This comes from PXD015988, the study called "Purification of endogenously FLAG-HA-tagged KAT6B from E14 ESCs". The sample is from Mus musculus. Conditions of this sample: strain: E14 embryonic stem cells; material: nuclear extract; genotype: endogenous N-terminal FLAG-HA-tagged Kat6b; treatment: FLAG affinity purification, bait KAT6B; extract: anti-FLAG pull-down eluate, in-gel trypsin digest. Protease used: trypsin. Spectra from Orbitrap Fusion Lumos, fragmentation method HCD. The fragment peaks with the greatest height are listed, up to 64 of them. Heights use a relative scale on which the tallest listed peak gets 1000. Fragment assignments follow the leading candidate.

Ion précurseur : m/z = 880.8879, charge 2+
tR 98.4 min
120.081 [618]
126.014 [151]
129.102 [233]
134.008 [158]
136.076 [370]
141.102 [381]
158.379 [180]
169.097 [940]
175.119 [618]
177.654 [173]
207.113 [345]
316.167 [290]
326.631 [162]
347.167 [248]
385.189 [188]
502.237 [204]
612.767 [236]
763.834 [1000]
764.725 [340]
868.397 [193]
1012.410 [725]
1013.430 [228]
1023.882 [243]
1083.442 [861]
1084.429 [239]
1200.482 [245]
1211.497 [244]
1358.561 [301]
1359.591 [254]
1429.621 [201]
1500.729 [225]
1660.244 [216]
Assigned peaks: {"763.834": "y13 2+", "169.097": "internal-PA", "1083.442": "y9", "1012.410": "y8", "120.081": "imm(F)", "175.119": "y1", "141.102": "internal-PA-CO", "207.113": "a2", "1358.561": "y11", "316.167": "internal-FPA", "347.167": "y3", "1211.497": "y10", "1429.621": "y12", "385.189": "b4-H2O"}
Possible sequences:
  SFPAFQAFC(cam)ETQGDR, 99%
Mods: carbamidomethylation on C9 | Theoretical neutral mass: 1759.7624 Da | Precursor mass error: -0.7 ppm | Share of listed intensity explained: 63% | Bonds covered: 8 of 14 | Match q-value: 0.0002 | Protein's organism: Mus musculus | Precursor neutral mass: 1759.761 Da | Order not fixed by the main ion series: S1-F2, F8-Q12, G13-D14